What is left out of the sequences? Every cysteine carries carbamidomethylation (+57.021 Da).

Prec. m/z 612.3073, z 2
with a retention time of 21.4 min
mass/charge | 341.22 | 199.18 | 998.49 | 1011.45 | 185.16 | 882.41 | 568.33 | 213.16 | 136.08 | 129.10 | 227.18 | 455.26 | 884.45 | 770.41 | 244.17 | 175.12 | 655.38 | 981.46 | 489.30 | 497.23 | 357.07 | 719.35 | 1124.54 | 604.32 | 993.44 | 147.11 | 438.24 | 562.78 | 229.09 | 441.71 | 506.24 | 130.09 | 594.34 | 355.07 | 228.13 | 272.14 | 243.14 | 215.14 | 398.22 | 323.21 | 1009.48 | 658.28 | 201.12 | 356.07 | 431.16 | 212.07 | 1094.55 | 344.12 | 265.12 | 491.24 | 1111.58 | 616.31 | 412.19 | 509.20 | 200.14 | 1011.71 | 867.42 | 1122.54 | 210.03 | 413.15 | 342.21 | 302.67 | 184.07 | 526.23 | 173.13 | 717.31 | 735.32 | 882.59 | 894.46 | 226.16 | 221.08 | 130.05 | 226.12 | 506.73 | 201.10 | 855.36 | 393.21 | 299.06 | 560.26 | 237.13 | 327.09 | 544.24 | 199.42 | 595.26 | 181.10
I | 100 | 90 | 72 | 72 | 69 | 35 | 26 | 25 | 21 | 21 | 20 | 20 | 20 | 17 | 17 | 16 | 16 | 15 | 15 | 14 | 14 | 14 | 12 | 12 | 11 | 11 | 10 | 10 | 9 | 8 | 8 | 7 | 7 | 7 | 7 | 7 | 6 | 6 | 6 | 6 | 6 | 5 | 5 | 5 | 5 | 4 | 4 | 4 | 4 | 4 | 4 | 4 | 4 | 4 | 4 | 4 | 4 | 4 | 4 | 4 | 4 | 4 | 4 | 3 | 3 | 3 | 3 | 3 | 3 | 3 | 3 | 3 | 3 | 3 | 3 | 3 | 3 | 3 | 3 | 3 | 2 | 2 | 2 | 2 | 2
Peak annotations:
175.12	y1 +R
489.30	y3 +KW
604.32	y4 +D
302.67	y4++
719.35	y5 +D
882.41	y6 +Y
441.71	y6++
1011.45	y7 +E
506.24	y7++
1124.54	y8 +I
562.78	y8++
213.16	b2 +VI
735.32	b6
993.44	y7-H2O
497.23	y7-H2O++
717.31	b6-H2O
185.16	a2
136.08	immonium Y
Suggested sequence: VIEYDDKWR (99%)
Precursor mass error: +1.5 ppm; Precursor neutral mass: 1222.600 Da; Order not fixed by the main ion series: K7-W8
Probably co-isolated: LINNDSINPPK (2+, m/z 612.83): y1 147.11, b2 227.18, y2 244.17, b3 341.22, b4 455.26, y6 655.38, b7 770.41, b8 884.45, y9 998.49, y10 1111.58

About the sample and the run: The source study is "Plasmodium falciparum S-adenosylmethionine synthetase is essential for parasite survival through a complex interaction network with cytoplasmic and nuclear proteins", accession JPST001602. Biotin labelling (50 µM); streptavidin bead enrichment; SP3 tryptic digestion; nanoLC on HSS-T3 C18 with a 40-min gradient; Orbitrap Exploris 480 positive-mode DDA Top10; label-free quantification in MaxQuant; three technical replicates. Conditions of this sample: organism: Plasmodium falciparum; strain: NF54; extract: streptavidin pull-down of biotinylated proteins; method: nanoLC-MS/MS Orbitrap Exploris 480 DDA positive mode. Protein digestion was performed with trypsin. Spectra were acquired by HCD fragmentation.